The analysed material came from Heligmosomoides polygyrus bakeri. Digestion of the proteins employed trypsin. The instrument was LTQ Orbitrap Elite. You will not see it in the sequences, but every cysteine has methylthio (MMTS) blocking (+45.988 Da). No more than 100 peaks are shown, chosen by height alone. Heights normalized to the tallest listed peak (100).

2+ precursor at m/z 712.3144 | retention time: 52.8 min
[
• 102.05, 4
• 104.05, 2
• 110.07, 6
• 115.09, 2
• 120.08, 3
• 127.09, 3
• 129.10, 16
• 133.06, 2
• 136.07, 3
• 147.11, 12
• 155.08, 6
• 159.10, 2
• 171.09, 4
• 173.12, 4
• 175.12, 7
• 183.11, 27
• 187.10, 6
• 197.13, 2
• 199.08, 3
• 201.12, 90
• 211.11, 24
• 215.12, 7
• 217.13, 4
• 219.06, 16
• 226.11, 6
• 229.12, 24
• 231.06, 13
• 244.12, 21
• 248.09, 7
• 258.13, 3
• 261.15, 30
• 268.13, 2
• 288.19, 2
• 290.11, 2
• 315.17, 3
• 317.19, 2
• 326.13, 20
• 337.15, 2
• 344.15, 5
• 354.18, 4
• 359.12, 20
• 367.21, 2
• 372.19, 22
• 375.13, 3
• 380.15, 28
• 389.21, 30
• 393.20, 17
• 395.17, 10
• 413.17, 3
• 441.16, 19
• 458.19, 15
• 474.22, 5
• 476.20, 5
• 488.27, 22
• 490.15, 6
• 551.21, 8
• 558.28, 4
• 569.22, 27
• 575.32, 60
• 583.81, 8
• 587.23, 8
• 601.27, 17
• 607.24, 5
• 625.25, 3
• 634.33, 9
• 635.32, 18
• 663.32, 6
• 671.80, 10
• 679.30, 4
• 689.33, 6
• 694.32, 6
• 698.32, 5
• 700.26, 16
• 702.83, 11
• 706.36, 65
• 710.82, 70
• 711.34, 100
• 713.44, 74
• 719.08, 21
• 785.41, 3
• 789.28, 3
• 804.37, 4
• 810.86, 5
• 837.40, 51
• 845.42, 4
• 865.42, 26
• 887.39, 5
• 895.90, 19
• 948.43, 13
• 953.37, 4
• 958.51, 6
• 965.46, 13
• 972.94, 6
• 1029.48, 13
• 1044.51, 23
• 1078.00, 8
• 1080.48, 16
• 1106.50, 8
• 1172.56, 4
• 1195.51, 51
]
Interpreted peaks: y2 at 261.15; y3 at 389.21; y5 at 575.32; y6 at 706.36; y7 at 837.40; y8 at 965.46; y9 at 1080.48; y10 at 1195.51; b2 at 229.12; b3 at 344.15; b5 at 587.23; y3-NH3 at 372.19; y5-NH3 at 558.28; y6-NH3 at 689.33; y8-NH3 at 948.43; y8-H2O²⁺ at 474.22; b2-H2O at 211.11; b3-H2O at 326.13; b4-H2O at 441.16; b5-H2O at 569.22; b6-H2O at 700.26; a2 at 201.12; internal-DD at 231.06; internal-SVQ at 315.17; internal-DDQ at 359.12; internal-DQM at 375.13; internal-VDDQ at 458.19; imm(M) at 104.05
Call: EVDDQMMSVQNK
Reliability: 99%
Chemical formula: C56H94N16O23S2
Theoretical neutral mass: 1422.6119 Da
Matched intensity: 45%
Cleavages seen: 8 of 11
Precursor neutral mass: 1422.614 Da
Residues the ladder does not order: E1-V2, S8-V9, N11-K12